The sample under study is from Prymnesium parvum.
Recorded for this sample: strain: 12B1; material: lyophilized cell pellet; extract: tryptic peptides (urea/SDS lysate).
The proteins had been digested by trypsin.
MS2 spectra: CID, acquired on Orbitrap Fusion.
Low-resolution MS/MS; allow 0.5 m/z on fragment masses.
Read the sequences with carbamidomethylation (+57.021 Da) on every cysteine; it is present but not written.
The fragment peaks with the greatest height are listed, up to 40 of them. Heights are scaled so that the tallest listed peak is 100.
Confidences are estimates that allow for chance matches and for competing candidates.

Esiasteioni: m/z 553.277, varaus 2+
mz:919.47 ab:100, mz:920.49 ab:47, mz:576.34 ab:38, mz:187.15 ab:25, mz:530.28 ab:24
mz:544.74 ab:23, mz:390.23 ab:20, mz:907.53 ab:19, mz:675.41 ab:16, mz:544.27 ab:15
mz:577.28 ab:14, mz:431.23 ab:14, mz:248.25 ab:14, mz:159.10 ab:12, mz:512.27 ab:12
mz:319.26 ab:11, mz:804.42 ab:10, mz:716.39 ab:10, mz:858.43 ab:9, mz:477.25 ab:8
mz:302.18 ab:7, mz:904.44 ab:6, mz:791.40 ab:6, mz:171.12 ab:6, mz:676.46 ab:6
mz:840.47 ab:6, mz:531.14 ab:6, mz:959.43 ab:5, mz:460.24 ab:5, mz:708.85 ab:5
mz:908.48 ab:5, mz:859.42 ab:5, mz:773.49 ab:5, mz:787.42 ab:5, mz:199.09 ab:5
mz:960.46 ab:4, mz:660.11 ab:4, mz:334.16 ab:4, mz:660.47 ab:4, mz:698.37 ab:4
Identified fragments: 248.25: y2, 319.26: y3, 390.23: y4, 576.34: y5, 675.41: y6, 804.42: y7, 919.47: y8, 460.24: y8++, 187.15: b2, 431.23: b4, 530.28: b5, 716.39: b6, 858.43: b8, 959.43: b9, 512.27: b5-H2O, 698.37: b6-H2O, 840.47: b8-H2O, 544.27: parent-H2O++, 531.14: b5 isotope, 577.28: y5 isotope, 676.46: y6 isotope, 859.42: b8 isotope, 920.49: y8 isotope, 960.46: b9 isotope
Peptide matches:
  SVDEVWAATK: 99%
Intensity explained: 77% | Backbone bonds with an ion: 8 of 9 | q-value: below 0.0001 | Stretches of unproven order: S1-V2